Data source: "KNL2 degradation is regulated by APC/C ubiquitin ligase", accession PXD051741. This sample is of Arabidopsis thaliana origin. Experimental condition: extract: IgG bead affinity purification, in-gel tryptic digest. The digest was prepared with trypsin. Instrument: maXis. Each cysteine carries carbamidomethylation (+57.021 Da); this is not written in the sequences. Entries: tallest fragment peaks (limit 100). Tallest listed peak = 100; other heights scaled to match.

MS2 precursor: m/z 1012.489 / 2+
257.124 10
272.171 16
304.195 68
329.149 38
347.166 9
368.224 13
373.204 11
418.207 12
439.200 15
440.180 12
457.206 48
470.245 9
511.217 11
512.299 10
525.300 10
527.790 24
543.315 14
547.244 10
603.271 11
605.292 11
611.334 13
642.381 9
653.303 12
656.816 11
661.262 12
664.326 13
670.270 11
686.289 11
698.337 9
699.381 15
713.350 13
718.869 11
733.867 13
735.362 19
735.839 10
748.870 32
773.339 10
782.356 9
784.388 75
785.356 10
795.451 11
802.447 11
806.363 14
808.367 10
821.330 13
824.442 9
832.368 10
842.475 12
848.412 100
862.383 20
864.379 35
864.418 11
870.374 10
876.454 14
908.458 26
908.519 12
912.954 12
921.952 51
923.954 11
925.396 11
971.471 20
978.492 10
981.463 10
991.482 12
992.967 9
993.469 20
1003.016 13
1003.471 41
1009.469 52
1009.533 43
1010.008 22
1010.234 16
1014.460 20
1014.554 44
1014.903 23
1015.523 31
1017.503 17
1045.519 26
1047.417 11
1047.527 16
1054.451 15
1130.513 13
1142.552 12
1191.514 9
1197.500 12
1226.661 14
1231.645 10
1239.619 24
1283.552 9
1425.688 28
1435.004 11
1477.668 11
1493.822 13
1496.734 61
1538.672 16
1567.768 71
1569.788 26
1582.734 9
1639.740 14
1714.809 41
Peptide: AIISTGVGQHQM[Oxidation]WAAQFY
Estimated probability: 98%
PTMs: oxidation on M12
Molecular formula: C92H134N24O26S
Monoisotopic mass: 2022.9622 Da
Share of listed intensity explained: 37%
Neutral mass: 2022.963 Da
Order not shown by the fragments: A1-S4, G8-Q9, H10-M12
Assignments: {"y(2)": 329.149, "internal AAQF": 418.207, "y(3)-H2O": 439.200, "y(3)-NH3": 440.180, "y(3)": 457.206, "y(4)-NH3": 511.217, "b(6)-H2O": 525.300, "b(6)": 543.315, "b(7)": 642.381, "b(13) 2+": 713.350, "b(14) 2+": 748.870, "b(15) 2+": 784.388, "y(6)": 785.356, "b(16) 2+": 848.412, "b(17)-H2O 2+": 912.954, "b(17) 2+": 921.952, "prec-H2O 2+": 1003.471, "y(9)": 1197.500, "b(12)": 1239.619, "b(13)": 1425.688, "b(14)": 1496.734, "y(13)": 1538.672, "b(15)": 1567.768, "y(14)": 1639.740}